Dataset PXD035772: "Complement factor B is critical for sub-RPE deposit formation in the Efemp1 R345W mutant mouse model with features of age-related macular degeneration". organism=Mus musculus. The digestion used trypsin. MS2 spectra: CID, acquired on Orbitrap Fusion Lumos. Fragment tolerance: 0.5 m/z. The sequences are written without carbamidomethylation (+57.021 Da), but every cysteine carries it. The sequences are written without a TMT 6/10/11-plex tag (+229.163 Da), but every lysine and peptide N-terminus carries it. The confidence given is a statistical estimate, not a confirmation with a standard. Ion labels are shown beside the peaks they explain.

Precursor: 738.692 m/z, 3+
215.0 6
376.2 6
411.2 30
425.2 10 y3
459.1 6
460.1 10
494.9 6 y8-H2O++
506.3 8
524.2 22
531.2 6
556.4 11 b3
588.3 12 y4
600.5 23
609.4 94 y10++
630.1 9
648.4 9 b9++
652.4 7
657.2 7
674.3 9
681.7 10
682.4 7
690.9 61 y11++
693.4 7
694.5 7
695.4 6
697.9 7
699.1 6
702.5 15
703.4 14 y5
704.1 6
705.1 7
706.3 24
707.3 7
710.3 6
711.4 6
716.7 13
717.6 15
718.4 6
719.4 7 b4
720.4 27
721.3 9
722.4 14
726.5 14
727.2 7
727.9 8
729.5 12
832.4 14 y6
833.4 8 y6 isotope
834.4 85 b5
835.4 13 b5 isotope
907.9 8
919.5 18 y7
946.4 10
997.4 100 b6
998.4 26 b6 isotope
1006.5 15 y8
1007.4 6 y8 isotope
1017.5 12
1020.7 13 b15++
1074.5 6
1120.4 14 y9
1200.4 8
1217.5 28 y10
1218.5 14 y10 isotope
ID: VINYDYPNSSEDYIHR, near certain
Modifications: only the fixed ones | Chemical formula: C96[13C]4H145N24[15N]O32 | Monoisotopic mass: 2213.0592 Da | Bonds covered: 12 of 15 | From protein: Probable ATP-dependent RNA helicase DDX5 (Ddx5, Q61656) | Taxon: Mus musculus | Measured neutral mass: 2213.054 Da